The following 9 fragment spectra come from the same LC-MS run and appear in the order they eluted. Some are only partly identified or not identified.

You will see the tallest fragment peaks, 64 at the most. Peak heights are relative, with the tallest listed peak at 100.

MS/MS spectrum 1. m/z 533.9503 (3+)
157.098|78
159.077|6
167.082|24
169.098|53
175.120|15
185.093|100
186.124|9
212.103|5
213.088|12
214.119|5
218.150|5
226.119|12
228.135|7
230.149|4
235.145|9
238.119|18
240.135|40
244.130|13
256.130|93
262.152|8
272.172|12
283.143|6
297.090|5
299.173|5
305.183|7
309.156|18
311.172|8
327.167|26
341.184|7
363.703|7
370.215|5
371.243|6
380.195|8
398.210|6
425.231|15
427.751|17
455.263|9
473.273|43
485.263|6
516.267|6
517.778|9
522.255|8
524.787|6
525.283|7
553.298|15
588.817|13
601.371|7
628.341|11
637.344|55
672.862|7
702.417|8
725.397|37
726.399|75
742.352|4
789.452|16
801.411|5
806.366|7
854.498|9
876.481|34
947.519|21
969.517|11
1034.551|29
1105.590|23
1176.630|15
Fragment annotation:
218.150: y2
305.183: y3
473.273: y5
601.371: y6
702.417: y7
789.452: y8
876.481: y9
947.519: y10
1034.551: y11
517.778: y11++
1105.590: y12
553.298: y12++
1176.630: y13
588.817: y13++
637.344: y14++
672.862: y15++
185.093: b2
256.130: b3
327.167: b4
455.263: y5-H2O
628.341: y14-H2O++
167.082: b2-H2O
238.119: b3-H2O
309.156: b4-H2O
157.098: a2
228.135: a3
299.173: a4
159.077: internal-AS
169.098: internal-AP
214.119: internal-AAA
230.149: internal-TK
240.135: internal-AAP
311.172: internal-AAAP
Candidate: [Acetyl]-AAAAPAASASSTKPASAK - likely

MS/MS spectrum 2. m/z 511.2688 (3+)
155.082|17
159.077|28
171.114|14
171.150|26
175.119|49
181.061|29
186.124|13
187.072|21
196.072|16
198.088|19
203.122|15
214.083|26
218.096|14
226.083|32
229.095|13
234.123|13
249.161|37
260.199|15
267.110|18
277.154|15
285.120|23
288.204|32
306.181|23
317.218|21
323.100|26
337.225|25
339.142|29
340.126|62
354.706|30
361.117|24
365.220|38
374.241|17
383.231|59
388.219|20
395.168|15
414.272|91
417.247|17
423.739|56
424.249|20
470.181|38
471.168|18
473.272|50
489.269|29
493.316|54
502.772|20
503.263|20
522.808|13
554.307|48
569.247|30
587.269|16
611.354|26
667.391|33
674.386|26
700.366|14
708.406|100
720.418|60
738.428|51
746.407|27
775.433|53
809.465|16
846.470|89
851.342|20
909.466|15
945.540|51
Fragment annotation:
260.199: y2
374.241: y3
489.269: y4
674.386: y5
775.433: y6
388.219: y6++
846.470: y7
423.739: y7++
945.540: y8
473.272: y8++
522.808: y9++
226.083: b2-NH3
339.142: b3-H2O
340.126: b3-NH3
470.181: b4-H2O
471.168: b4-NH3
569.247: b5-H2O
Candidate: QNNMVVATK[Carbamidomethyl]DNLK - very likely
Modifications: carbamidomethylation on K9 | Error: +1.4 ppm | Order not shown by the fragments: Q1-M4, L12-K13

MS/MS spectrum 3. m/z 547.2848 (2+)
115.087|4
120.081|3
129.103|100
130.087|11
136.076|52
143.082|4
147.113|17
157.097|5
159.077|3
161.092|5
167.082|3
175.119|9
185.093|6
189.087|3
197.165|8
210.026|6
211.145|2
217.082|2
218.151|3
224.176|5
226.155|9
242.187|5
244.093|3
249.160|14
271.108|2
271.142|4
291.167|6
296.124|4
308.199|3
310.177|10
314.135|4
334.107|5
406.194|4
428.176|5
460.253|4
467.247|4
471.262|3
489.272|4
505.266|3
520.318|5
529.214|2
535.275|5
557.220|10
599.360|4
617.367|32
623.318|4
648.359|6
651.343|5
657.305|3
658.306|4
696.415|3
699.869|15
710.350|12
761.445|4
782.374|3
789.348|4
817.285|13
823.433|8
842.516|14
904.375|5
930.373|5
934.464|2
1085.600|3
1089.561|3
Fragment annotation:
175.119: y1
460.253: y4
623.318: y5
710.350: y6
823.433: y7
143.082: b2
271.142: b3
471.262: b5
934.464: y8-NH3
467.247: y8-H2O++
115.087: a2
136.076: imm. Y
Candidate: AAQLSYGVER - very likely
Modifications: none | Error: -1.2 ppm | Order not shown by the fragments: G7-E9

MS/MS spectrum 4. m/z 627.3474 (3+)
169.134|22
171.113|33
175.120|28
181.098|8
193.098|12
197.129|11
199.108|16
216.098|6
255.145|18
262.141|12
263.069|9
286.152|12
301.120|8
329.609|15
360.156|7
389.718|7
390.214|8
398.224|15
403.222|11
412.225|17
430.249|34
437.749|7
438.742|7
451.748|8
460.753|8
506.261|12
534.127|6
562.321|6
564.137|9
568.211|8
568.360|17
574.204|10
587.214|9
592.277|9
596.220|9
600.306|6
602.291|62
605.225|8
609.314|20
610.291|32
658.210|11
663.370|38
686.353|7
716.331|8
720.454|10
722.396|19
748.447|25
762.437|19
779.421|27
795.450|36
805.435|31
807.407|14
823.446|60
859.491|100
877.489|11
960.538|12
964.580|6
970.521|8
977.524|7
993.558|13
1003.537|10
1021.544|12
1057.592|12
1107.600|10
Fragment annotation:
562.321: y5
663.370: y6
762.437: y7
859.491: y8
430.249: y8++
960.538: y9
1057.592: y10
722.396: b8
823.446: b9
412.225: b9++
460.753: b10++
1021.544: b11
805.435: b9-H2O
403.222: b9-H2O++
451.748: b10-H2O++
1003.537: b11-H2O
795.450: a9
216.098: internal-GGT
Candidate: PGSRPLGGTPTPVTNTSLK - very likely
Modifications: none | Error: +2.1 ppm | Protein: PDZ and LIM domain protein Zasp (A0A8R2R3L2) | Protein's organism: Bombyx mori | Order not shown by the fragments: P1-G8, N15-K19

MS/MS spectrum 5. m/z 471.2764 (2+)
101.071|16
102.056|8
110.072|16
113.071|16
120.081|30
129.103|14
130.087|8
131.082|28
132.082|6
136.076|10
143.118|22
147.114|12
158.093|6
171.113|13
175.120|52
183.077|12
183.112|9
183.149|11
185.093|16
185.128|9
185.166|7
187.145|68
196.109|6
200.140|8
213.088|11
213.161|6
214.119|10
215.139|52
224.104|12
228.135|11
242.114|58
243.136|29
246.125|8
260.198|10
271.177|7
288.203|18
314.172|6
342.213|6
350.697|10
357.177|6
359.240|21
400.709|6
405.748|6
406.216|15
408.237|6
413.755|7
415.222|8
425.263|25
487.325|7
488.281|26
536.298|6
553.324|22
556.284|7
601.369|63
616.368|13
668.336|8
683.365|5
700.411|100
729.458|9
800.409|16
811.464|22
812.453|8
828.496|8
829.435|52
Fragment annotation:
175.120: y1
288.203: y2
359.240: y3
488.281: y4
601.369: y5
828.496: y7
242.114: b2
158.093: y1-NH3
271.177: y2-NH3
342.213: y3-NH3
811.464: y7-NH3
405.748: y7-H2O++
224.104: b2-H2O
214.119: a2
314.172: internal-IEA
101.071: imm. Q
102.056: imm. E
Candidate: [Acetyl]-AQVIEALR - very likely
Modifications: acetylation on the N-terminus | Error: +4.3 ppm | Order not shown by the fragments: none

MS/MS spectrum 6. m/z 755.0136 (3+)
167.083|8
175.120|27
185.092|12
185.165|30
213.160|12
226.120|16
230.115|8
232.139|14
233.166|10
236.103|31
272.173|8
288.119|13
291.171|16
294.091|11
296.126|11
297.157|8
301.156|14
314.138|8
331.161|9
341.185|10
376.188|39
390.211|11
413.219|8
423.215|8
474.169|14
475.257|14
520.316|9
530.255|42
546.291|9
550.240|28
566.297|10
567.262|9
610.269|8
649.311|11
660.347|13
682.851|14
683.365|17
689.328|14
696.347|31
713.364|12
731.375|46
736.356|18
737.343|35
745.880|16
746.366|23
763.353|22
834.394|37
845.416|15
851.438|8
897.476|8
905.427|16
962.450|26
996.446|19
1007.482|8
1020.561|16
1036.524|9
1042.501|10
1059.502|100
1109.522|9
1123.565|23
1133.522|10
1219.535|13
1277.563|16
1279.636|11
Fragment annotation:
175.120: y1
390.211: y3
550.240: y4
649.311: y5
763.353: y6
834.394: y7
905.427: y8
962.450: y9
1059.502: y10
530.255: y10++
1219.535: y11
610.269: y11++
376.188: b3
475.257: b4
546.291: b5
731.375: b7
301.156: b2-H2O
713.364: b7-H2O
291.171: a2
167.083: internal-PS-H2O
185.092: internal-PS
226.120: internal-PGA
296.126: internal-PSE-H2O
297.157: internal-PGAA
314.138: internal-PSE
474.169: internal-PSEC[Carbamidomethyl]
Candidate: [Acetyl]-LYGVANAPSEC[Carbamidomethyl]PGAANVC[Carbamidomethyl]SQR - very likely
Modifications: acetylation on the N-terminus, carbamidomethylation on C11 and carbamidomethylation on C18 | Error: +1.4 ppm | Order not shown by the fragments: L1-G3, N6-A7, P8-E10, S19-Q20

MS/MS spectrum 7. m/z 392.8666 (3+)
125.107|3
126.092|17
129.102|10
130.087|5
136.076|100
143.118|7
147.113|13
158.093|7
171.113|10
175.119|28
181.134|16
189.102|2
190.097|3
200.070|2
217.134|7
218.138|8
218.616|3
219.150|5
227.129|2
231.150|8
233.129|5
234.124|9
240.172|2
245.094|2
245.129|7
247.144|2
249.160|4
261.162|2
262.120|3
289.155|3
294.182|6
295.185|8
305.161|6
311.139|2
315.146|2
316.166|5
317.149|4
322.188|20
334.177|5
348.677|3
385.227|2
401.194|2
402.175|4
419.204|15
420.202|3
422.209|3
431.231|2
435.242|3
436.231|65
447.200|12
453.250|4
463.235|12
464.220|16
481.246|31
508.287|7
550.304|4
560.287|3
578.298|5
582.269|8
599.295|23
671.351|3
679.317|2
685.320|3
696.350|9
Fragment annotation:
175.119: y1
322.188: y2
436.231: y3
218.616: y3++
599.295: y4
696.350: y5
348.677: y5++
422.209: y6++
171.113: b1
334.177: b2
481.246: b3
578.298: b4
158.093: y1-NH3
305.161: y2-NH3
419.204: y3-NH3
582.269: y4-NH3
679.317: y5-NH3
316.166: b2-H2O
317.149: b2-NH3
463.235: b3-H2O
464.220: b3-NH3
560.287: b4-H2O
143.118: a1
453.250: a3
550.304: a4
217.134: internal-FP-CO
234.124: internal-NF-CO
245.129: internal-FP
262.120: internal-NF
311.139: internal-YF
136.076: imm. Y
Candidate: [Acetyl]-KYFPYNFR - very likely
Modifications: acetylation on the N-terminus | Error: +1.3 ppm | Order not shown by the fragments: none

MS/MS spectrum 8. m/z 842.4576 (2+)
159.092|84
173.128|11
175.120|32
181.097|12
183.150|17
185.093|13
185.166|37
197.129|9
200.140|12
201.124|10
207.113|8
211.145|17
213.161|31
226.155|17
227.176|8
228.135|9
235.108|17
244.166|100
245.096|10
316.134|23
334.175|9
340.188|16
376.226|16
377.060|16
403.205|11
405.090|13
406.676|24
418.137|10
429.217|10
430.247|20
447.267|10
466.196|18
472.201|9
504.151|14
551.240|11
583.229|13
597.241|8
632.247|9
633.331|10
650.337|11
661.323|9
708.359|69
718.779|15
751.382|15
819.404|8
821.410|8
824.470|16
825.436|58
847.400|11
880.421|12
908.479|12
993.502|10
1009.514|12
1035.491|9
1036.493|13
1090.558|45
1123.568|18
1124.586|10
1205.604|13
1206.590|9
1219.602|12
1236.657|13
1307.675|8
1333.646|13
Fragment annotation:
708.359: y6
908.479: y8
1009.514: y9
1123.568: y10
1236.657: y11
1307.675: y12
213.161: b2
376.226: b3
447.267: b4
1219.602: y11-NH3
185.166: a2
334.175: internal-VYA
Candidate: IVYALNTSIPTESFK picked at isotope +1 - near certain
Modifications: none | Order not shown by the fragments: I1-V2, S8-I9, P10-K15

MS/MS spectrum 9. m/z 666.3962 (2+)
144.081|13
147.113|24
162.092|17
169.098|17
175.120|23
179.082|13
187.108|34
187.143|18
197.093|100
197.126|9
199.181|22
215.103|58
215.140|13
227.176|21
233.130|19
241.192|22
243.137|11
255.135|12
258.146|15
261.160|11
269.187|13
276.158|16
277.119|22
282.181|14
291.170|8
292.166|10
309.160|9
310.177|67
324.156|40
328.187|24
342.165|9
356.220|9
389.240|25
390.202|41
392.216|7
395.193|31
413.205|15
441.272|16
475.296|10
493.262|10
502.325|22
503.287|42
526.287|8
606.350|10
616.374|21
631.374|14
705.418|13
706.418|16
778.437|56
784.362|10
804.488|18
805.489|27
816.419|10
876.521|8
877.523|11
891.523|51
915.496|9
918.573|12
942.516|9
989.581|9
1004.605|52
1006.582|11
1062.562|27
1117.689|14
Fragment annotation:
147.113: y1
276.158: y2
389.240: y3
502.325: y4
631.374: y5
778.437: y6
891.523: y7
1004.605: y8
1117.689: y9
215.103: b2
328.187: b3
441.272: b4
258.146: y2-H2O
197.093: b2-H2O
310.177: b3-H2O
187.108: a2
187.143: internal-TI-CO
199.181: internal-IL-CO
215.140: internal-TI
227.176: internal-IL
243.137: internal-EI
261.160: internal-IF
277.119: internal-FE
356.220: internal-EIL
390.202: internal-IFE
503.287: internal-LIFE
Candidate: [Acetyl]-ATILIFEILEK - very likely
Modifications: acetylation on the N-terminus | Error: +2.3 ppm | Order not shown by the fragments: A1-T2

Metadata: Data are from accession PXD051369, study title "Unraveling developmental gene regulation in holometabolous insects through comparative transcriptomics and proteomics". Sample species: Bombyx mori. Sample conditions: material: whole animal; time: pupa, day 3 post-pupation; stage: pupa. The sample was digested using trypsin. Instrument: Orbitrap Exploris 480, HCD.